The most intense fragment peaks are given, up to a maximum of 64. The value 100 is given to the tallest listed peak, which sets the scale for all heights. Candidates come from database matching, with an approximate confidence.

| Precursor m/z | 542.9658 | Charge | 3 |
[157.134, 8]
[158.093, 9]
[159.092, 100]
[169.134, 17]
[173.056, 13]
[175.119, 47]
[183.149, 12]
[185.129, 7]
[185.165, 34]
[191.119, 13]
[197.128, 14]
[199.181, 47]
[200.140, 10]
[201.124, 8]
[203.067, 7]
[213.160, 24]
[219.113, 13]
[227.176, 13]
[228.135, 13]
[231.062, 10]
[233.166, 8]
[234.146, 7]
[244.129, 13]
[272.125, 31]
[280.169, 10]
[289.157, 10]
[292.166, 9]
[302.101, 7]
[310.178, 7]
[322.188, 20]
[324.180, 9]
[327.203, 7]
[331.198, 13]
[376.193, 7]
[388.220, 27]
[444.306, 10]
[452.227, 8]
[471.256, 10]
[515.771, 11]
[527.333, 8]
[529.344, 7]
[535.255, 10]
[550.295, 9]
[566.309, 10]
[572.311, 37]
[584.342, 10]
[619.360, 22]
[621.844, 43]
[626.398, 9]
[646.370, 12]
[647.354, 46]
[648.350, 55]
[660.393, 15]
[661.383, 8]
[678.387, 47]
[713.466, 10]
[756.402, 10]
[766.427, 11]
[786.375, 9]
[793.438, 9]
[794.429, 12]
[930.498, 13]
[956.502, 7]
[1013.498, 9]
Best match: DGVLVINIEDDRIR (0.99)
Formula: C69H119N21O24
Mass error: +1.2 ppm
Backbone bonds with an ion: 8 of 13
Measured neutral mass: 1625.876 Da
Order taken from the database: D1-G2, N7-D10, R12-I13
Labelled peaks: 158.093 is y1-17, 173.056 is b2, 175.119 is y1, 244.129 is a3, 272.125 is b3, 280.169 is y4^2, 327.203 is int VIN, 444.306 is y3, 515.771 is y8^2, 572.311 is y9^2, 621.844 is y10^2, 678.387 is y11^2, 786.375 is y6-17, 1013.498 is y8-17

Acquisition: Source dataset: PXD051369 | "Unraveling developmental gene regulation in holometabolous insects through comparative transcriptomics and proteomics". The biological material was derived from Bombyx mori. Experimental condition: material: whole animal; time: egg, freshly laid (white); stage: egg. Cleaved with trypsin. MS instrument: Orbitrap Exploris 480 | fragmentation: HCD.